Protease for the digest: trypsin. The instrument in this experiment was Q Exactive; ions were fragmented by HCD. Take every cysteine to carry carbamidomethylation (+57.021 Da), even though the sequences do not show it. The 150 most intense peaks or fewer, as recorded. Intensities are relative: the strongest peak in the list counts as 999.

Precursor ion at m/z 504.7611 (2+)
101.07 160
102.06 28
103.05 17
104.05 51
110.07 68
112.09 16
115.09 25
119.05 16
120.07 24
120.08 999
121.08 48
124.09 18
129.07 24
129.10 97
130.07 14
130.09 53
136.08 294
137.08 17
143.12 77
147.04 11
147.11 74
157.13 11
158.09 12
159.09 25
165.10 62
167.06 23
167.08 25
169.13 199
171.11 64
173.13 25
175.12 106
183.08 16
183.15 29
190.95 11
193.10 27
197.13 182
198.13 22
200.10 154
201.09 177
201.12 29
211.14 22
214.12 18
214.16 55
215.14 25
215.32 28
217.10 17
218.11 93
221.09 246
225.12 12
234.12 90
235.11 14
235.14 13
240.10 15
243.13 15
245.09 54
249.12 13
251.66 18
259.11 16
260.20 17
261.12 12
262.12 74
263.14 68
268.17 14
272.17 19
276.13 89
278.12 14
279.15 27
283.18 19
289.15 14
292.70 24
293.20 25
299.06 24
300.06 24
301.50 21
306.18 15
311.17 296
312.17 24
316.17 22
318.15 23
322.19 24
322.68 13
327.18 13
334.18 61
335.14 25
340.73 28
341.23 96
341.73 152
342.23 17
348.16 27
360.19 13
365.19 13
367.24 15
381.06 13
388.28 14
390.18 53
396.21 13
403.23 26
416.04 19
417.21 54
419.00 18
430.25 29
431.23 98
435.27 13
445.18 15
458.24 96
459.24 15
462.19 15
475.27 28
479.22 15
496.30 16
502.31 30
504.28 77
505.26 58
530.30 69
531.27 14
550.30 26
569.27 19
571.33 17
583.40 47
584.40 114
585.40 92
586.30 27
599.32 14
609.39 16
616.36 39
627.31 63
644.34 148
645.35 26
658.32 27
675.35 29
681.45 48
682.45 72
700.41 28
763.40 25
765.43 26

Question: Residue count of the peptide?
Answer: Residue count: 9.

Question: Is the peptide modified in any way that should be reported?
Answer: Negative.

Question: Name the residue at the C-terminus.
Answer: That is alanine (A).

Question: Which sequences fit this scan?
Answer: YGLPVNFQA
Chance of being right: 98%
Alternative assignments: nothing close

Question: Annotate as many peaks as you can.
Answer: immonium Q (101.07) | immonium F (120.08) | immonium F M+1 (121.08) | immonium Y (136.08) | immonium Y M+1 (137.08) | a2 (193.10) | y2-H2O (200.10) | y2-NH3 (201.09) | y2 (218.11) | b2 (221.09) | int(GLP) (268.17) | a3 (306.18) | int(PVN) (311.17) | int(PVN) M+1 (312.17) | b3-H2O (316.17) | b3 (334.18) | y3-NH3 (348.16) | y3 (365.19) | int(GLPV) (367.24) | int(NFQ) (390.18) | a4 (403.23) | b4 (431.23) | int(PVNF) (458.24) | int(PVNF) M+1 (459.24) | a5 (502.31) | b5 (530.30) | int(PVNFQ) (586.30) | b6-NH3 (627.31) | b6 (644.34) | b6 M+1 (645.35) | y6-NH3 (658.32) | y6 (675.35)

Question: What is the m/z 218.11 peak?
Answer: Peak m/z 218.11 -> y2: the last 2 residues (QA), charge 1+.

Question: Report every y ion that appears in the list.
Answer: y2, y3 and y6.

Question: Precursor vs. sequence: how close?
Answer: Error 0.0 ppm vs. calculated m/z 504.7611.